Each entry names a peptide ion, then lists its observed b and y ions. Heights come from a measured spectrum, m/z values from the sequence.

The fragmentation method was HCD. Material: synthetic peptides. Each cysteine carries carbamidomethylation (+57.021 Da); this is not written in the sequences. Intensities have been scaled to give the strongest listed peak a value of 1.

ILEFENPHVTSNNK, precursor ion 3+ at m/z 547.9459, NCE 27
1139.544 / 0.020 y10
1010.501 / 0.040 y9
896.458 / 0.140 y8
799.406 / 0.030 y7
764.873 / 0.350 y13++
708.331 / 1.000 y12++
662.347 / 0.050 y6
643.810 / 0.380 y11++
570.276 / 0.110 y10++
563.278 / 0.110 y5
505.754 / 0.080 y9++
462.231 / 0.030 y4
448.733 / 0.080 y8++
400.206 / 0.050 y7++
375.199 / 0.010 y3
356.218 / 0.040 b3
261.156 / 0.020 y2
227.175 / 0.320 b2
147.113 / 0.020 y1

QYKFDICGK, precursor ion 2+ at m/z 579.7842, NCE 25
1030.503 / 0.070 y8
1012.456 / 0.070 b8
955.434 / 0.050 b7
867.439 / 0.790 y7
795.404 / 0.040 b6
739.344 / 1.000 y6
682.320 / 0.130 b5
592.276 / 0.540 y5
567.293 / 0.060 b4
515.755 / 0.220 y8++
506.731 / 0.030 b8++
477.249 / 0.730 y4
434.223 / 0.410 y7++
420.224 / 0.030 b3
364.165 / 0.370 y3
292.129 / 0.230 b2
204.134 / 0.390 y2
147.113 / 0.270 y1

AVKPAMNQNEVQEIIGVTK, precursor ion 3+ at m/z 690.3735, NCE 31
1439.695 / 0.052 b13
1229.674 / 0.138 y11
1182.594 / 0.069 b11
1115.631 / 0.190 y10
1083.525 / 0.293 b10
986.588 / 0.569 y9
954.483 / 0.138 b9
950.004 / 0.138 y17++
887.520 / 1.000 y8
885.956 / 0.069 y16++
840.440 / 0.190 b8
776.893 / 0.052 b14++
759.461 / 0.535 y7
720.351 / 0.103 b13++
712.381 / 0.190 b7
679.370 / 0.069 y12++
630.419 / 0.345 y6
598.338 / 0.241 b6
542.266 / 0.379 b10++
517.334 / 0.517 y5
477.745 / 0.052 b9++
467.298 / 0.069 b5
420.723 / 0.103 b8++
404.250 / 0.689 y4
356.694 / 0.052 b7++
347.229 / 0.086 y3
248.160 / 0.552 y2
171.113 / 0.276 b2
147.113 / 0.345 y1

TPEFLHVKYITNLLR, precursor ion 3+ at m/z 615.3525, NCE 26
1119.688 / 0.050 y9
1020.620 / 0.125 y8
952.525 / 0.050 b8
892.525 / 0.500 y7
872.001 / 0.425 y14++
835.469 / 0.025 b14++
823.475 / 1.000 y13++
758.954 / 0.500 y12++
729.462 / 0.275 y6
725.362 / 0.100 b6
685.419 / 0.200 y11++
665.364 / 0.050 b11++
628.877 / 0.325 y10++
616.378 / 0.650 y5
614.840 / 0.400 b10++
588.303 / 0.050 b5
560.348 / 0.150 y9++
558.298 / 0.250 b9++
515.330 / 0.150 y4
510.814 / 0.250 y8++
476.766 / 0.275 b8++
475.219 / 0.075 b4
446.766 / 0.050 y7++
412.719 / 0.050 b7++
401.287 / 0.050 y3
363.184 / 0.050 b6++
328.150 / 0.125 b3
288.203 / 0.050 y2
199.108 / 0.325 b2
175.119 / 0.075 y1

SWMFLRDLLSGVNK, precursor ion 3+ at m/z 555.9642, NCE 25
1049.524 / 0.030 b8
936.440 / 0.010 b7
789.927 / 0.020 y13++
696.887 / 1.000 y12++
631.367 / 0.300 y11++
617.362 / 0.040 y6
557.833 / 0.060 y10++
504.278 / 0.080 y5
501.291 / 0.030 y9++
417.246 / 0.010 y4
405.159 / 0.020 b3
274.119 / 0.270 b2
261.156 / 0.020 y2